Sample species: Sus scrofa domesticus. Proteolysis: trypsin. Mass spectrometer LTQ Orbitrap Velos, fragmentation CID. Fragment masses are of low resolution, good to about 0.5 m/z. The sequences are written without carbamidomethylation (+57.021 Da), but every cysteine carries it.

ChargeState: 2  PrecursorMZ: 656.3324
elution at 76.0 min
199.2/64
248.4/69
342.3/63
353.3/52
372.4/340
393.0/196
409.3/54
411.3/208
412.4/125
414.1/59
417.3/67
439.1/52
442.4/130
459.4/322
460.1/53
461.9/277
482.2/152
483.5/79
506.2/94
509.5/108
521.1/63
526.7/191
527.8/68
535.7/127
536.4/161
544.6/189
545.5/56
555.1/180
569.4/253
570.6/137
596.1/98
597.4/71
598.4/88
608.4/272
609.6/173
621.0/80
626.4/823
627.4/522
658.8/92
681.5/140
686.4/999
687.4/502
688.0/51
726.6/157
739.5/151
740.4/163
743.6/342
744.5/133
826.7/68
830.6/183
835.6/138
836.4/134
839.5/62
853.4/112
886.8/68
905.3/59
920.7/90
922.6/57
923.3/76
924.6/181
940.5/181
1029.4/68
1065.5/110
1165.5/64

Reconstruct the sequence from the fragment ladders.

Since the precursor at m/z 656.3324 has charge 2+, its neutral mass is 1310.650 Da.

y ladder, read from the C-terminal end, beginning with water plus a proton (19.018):
y2 248.4: +229.4 = a mass that would fit D + N, or K/Q + T
y3 411.3: +162.9 = Y
y4 482.2: +70.9 = A
y5 569.4: +87.2 = S
y6 626.4: +57.0 = G
y7 739.5: +113.1 = L/I
y8 853.4: +113.9 = N
y9 940.5: +87.1 = S
Step from the last y ion to MH+: 371.2 = residues not identified by this step

b ions read from the N-terminal end; the starting point is a proton (1.007):
b? 372.4: +371.4 = residues not identified by this step
b? 459.4: +87.0 = S
b? 686.4: +227.0 = a mass that would fit A + R, or K/Q + V, or L/I + N
b? 743.6: +57.2 = G
b? 830.6: +87.0 = S
b? 1165.5: +334.9 = residues not identified by this step
From the last b ion up to MH+ less water: 128.1 = K/Q

Across the two ladders, b 1165.5 to the complement of y 248.4: 101.2 = T

These steps get as far as [gap 371.4]SNLGSAYT(K/Q), leaving the gaps open. L is written for L/I.

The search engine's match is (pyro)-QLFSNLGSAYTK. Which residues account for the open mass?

- (pyro)-QLF: calculated 371.185, observed 371.4
Total: 1310.651 Da calculated, 1310.650 Da from the precursor.

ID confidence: 99%
Assigned peaks:
y2: 248.4
b3: 372.4
y3: 411.3
b4-NH3: 442.4
b4: 459.4
y4: 482.2
y10++: 544.6
y5: 569.4
y6-H2O: 608.4
y6: 626.4
b6: 686.4
b6 isotope: 687.4
b7-NH3: 726.6
y7: 739.5
b7: 743.6
b7 isotope: 744.5
b8: 830.6
y8-H2O: 835.6
y8: 853.4
y9-H2O: 922.6
y9: 940.5
b11: 1165.5